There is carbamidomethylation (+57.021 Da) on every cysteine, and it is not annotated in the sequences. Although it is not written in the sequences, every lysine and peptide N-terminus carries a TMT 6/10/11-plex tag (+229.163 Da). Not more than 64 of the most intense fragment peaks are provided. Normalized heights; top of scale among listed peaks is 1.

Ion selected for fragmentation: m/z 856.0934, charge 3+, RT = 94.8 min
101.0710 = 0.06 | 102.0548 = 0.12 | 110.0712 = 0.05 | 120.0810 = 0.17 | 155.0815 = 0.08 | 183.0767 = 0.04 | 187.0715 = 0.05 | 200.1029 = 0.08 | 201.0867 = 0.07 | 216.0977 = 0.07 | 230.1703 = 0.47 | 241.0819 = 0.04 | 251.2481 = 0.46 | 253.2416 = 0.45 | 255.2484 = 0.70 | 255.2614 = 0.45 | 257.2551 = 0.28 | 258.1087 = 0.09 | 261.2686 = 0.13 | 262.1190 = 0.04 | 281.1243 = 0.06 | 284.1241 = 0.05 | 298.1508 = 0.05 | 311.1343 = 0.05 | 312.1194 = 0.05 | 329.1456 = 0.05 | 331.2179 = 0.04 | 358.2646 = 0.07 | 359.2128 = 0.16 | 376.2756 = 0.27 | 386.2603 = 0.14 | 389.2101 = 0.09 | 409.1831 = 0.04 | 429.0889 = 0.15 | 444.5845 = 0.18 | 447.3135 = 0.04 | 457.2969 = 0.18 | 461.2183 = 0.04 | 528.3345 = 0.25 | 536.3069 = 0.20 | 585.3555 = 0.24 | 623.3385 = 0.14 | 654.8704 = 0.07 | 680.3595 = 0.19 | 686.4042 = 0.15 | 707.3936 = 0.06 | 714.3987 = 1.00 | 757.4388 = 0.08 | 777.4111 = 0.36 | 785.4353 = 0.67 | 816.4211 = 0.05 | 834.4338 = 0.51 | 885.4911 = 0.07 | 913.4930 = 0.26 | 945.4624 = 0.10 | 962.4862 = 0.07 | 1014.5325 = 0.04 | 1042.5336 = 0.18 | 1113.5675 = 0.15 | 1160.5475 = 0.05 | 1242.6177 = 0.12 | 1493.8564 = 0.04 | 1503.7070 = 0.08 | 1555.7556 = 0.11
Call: GVAAGEAQEAEFNTQGPGSCK
Estimated confidence: very strong, 99%
Precursor error: +1.9 ppm; Explained intensity: 64%; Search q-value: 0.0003
Explained peaks:
101.0710 = 0.06 imm. Q | 102.0548 = 0.12 imm. E | 110.0712 = 0.05 ? | 120.0810 = 0.17 imm. F | 155.0815 = 0.08 GP internal | 183.0767 = 0.04 EA-H2O internal | 187.0715 = 0.05 GE internal | 200.1029 = 0.08 AQ internal | 201.0867 = 0.07 EA internal | 216.0977 = 0.07 NT internal | 230.1703 = 0.47 tag ion | 241.0819 = 0.04 ? | 251.2481 = 0.46 ? | 253.2416 = 0.45 ? | 255.2484 = 0.70 ? | 255.2614 = 0.45 ? | 257.2551 = 0.28 ? | 258.1087 = 0.09 QE internal | 261.2686 = 0.13 ? | 262.1190 = 0.04 FN internal | 281.1243 = 0.06 ? | 284.1241 = 0.05 ? | 298.1508 = 0.05 ? | 311.1343 = 0.05 EAQ-H2O internal | 312.1194 = 0.05 ? | 329.1456 = 0.05 EAQ internal | 331.2179 = 0.04 ? | 358.2646 = 0.07 a2 | 359.2128 = 0.16 ? | 376.2756 = 0.27 y1 | 386.2603 = 0.14 b2 | 389.2101 = 0.09 y5++ | 409.1831 = 0.04 ? | 429.0889 = 0.15 ? | 444.5845 = 0.18 ? | 447.3135 = 0.04 ? | 457.2969 = 0.18 b3 | 461.2183 = 0.04 ? | 528.3345 = 0.25 b4 | 536.3069 = 0.20 y2 | 585.3555 = 0.24 b5 | 623.3385 = 0.14 y3 | 654.8704 = 0.07 ? | 680.3595 = 0.19 y4 | 686.4042 = 0.15 a6 | 707.3936 = 0.06 ? | 714.3987 = 1.00 b6 | 757.4388 = 0.08 a7 | 777.4111 = 0.36 y5 | 785.4353 = 0.67 b7 | 816.4211 = 0.05 y6-H2O | 834.4338 = 0.51 y6 | 885.4911 = 0.07 ? | 913.4930 = 0.26 b8 | 945.4624 = 0.10 y7-NH3 | 962.4862 = 0.07 y7 | 1014.5325 = 0.04 ? | 1042.5336 = 0.18 b9 | 1113.5675 = 0.15 b10 | 1160.5475 = 0.05 y9-NH3 | 1242.6177 = 0.12 b11 | 1493.8564 = 0.04 ? | 1503.7070 = 0.08 ? | 1555.7556 = 0.11 ?

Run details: Species of origin: Cyprinodon variegatus. Recorded for this sample: run type: fraction series; material: liver; sex: male; TMT mix: 5 ethinyl estradiol 100 ng/L pools and 5 solvent control (DMSO) pools; time: 7 days exposure. Proteolysis was carried out with trypsin. Recorded on LTQ Orbitrap Elite.